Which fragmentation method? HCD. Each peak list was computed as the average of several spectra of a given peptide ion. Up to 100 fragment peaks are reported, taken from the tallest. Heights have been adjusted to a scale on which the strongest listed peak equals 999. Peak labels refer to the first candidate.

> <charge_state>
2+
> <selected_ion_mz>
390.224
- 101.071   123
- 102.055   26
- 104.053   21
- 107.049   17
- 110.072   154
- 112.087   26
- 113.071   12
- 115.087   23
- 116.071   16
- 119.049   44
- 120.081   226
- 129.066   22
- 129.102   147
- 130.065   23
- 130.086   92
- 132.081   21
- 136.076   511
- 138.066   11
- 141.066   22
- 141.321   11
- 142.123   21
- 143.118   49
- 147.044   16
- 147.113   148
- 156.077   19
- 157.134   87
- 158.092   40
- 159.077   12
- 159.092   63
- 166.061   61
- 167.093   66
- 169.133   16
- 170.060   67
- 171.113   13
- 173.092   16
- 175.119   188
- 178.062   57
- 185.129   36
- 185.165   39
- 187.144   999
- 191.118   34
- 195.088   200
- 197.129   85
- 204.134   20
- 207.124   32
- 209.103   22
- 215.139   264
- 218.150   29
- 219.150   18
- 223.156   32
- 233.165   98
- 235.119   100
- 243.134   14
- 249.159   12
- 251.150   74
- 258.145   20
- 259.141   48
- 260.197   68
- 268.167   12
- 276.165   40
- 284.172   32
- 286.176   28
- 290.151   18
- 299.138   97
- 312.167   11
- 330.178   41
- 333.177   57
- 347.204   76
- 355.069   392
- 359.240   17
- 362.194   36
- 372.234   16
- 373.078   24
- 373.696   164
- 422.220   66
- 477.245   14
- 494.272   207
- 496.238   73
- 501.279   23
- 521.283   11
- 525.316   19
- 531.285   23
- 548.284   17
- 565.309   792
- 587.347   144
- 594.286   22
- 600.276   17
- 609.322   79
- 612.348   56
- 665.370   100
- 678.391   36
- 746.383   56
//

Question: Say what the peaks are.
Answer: 187.14 is a2, 565.31 is y5, 215.14 is b2, 120.08 is immonium F, 494.27 is y4, 175.12 is y1, 157.13 is int LA-CO, 197.13 is b2-H2O, 347.20 is y3, 259.14 is y2-NH3, 330.18 is y3-NH3, 276.17 is y2, 158.09 is y1-NH3, 185.13 is int LA, 678.39 is y6, 286.18 is b3, 112.09 is immonium R-NH3, 290.15 is int AFA, 548.28 is y5-NH3, 173.09 is int AT, 477.25 is y4-NH3, 268.17 is b3-H2O

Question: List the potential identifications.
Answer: TLAFATR
Confidence: near certain, 99%

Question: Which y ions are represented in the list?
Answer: y1, y2, y3, y4, y5 and y6.

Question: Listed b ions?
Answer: b2 and b3.

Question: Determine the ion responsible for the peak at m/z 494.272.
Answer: You are looking at y4 at m/z 494.272, which corresponds to the last 4 residues (FATR), charge 1+.

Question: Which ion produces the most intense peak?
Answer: That's a2 at m/z 187.144, in other words the first 2 residues (TL), charge 1+, minus CO.